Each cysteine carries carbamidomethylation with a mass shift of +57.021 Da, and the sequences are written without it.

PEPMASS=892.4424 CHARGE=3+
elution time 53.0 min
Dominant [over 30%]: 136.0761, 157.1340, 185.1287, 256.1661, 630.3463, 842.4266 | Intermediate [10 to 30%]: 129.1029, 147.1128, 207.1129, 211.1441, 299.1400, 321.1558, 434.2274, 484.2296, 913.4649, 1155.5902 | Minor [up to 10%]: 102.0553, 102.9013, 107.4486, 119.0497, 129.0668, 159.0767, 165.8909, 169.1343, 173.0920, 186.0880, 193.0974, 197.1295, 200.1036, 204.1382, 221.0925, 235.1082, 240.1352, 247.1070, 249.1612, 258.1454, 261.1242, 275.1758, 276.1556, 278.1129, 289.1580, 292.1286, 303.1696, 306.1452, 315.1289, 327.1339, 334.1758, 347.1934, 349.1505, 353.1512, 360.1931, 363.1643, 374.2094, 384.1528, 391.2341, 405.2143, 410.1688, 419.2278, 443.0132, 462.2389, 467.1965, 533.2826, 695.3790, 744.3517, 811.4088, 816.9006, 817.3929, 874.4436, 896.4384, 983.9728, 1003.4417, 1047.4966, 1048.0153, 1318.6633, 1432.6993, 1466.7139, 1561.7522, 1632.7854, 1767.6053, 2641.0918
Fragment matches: {"y_1": 147.1128, "y_2": 276.1556, "y_3": 347.1934, "y_4": 434.2274, "y_6": 630.3463, "y_8": 842.4266, "y_9": 913.4649, "y_12": 1155.5902, "y_13": 1318.6633, "y_14": 1432.6993, "y_15": 1561.7522, "y_16": 1632.7854, "y_16^2": 816.9006, "b_2": 185.1287, "b_3": 256.1661, "b_4": 419.2278, "y_1-H2O": 129.1029, "y_2-H2O": 258.1454, "y_9-NH3": 896.4384, "a_2": 157.1340, "a_4": 391.2341, "internal GA": 129.0668, "internal SA": 159.0767, "internal PV-CO": 169.1343, "internal GAG": 186.0880, "internal YG-CO": 193.0974, "internal PV": 197.1295, "internal AY-CO": 207.1129, "internal YG": 221.0925, "internal AY": 235.1082, "internal NY": 278.1129, "internal YGA": 292.1286, "internal YY-CO": 299.1400, "internal AAY": 306.1452, "internal AEN": 315.1289, "internal YY": 327.1339, "internal GYL": 334.1758, "internal YGAG": 349.1505, "internal YYG": 384.1528, "internal AGYL": 405.2143, "Imm-E": 102.0553, "Imm-Y": 136.0761}
Proposed sequence: LAAYYGAGYLAENYGGKAPDPVSAEK (0.99)
Modifications: none
Elemental formula: C122H179N29O39
Monoisotopic mass: 2674.2915 Da
Mass error: +5.2 ppm
Explained intensity: 82%
Bond coverage: 15 of 25
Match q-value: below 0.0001
Protein match: Electron transport complex, RnfABCDGE type, G subunit (rnfG, A0A0B7GRV7)
Protein positions: 345-370
Measured neutral mass: 2674.305 Da
Residues the ladder does not order: L1-A2, Y5-L10, G15-K17, P19-D20, P21-V22

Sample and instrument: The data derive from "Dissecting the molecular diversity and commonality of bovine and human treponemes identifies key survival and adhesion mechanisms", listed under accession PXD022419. The sample: material: cell pellet. Digest: trypsin. Instrument = Q Exactive.